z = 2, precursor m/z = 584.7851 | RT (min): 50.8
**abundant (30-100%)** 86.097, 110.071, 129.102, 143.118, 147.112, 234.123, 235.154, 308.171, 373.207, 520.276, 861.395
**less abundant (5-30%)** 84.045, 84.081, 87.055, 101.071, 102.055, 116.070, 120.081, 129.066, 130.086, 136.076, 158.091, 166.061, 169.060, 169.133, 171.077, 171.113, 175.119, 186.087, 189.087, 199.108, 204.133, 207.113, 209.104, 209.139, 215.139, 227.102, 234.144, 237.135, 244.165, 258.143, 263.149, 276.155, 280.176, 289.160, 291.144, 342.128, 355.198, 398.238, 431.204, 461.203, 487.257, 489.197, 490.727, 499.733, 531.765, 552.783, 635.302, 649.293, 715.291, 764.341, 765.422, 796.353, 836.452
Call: (+57.02)-LHPEDFPEK
Estimated confidence: fairly high
PTMs: carbamidomethylation on the N-terminus; Error: -0.3 ppm; Explained intensity: 63%; Cleavages seen: 8 of 8; Protein match: NADH dehydrogenase [ubiquinone] 1 subunit C2 (Ndufc2, Q9CQ54); Observed mass: 1167.556 Da; Order not shown by the fragments: none
Annotated peaks: 147.112 is y1 | 276.155 is y2 | 373.207 is y3 | 520.276 is y4 | 635.302 is y5 | 764.341 is y6 | 861.395 is y7 | 431.204 is y7^2 | 499.733 is y8^2 | 171.113 is b1 | 308.171 is b2 | 649.293 is b5 | 796.353 is b6 | 129.102 is y1-H2O | 130.086 is y1-NH3 | 258.143 is y2-H2O | 355.198 is y3-H2O | 490.727 is y8-H2O^2 | 143.118 is a1 | 280.176 is a2 | 199.108 is internal-PE-CO | 227.102 is internal-PE | 342.128 is internal-PED | 489.197 is internal-PEDF | 715.291 is internal-PEDFPE | 84.045 is immonium E-H2O | 84.081 is immonium K-NH3 | 86.097 is immonium L/I | 102.055 is immonium E | 110.071 is immonium H | 120.081 is immonium F

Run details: Sample source (organism): Mus musculus. Sample details: genotype: wild type. The protease used was trypsin. Data were collected with HCD fragmentation on Q Exactive Plus.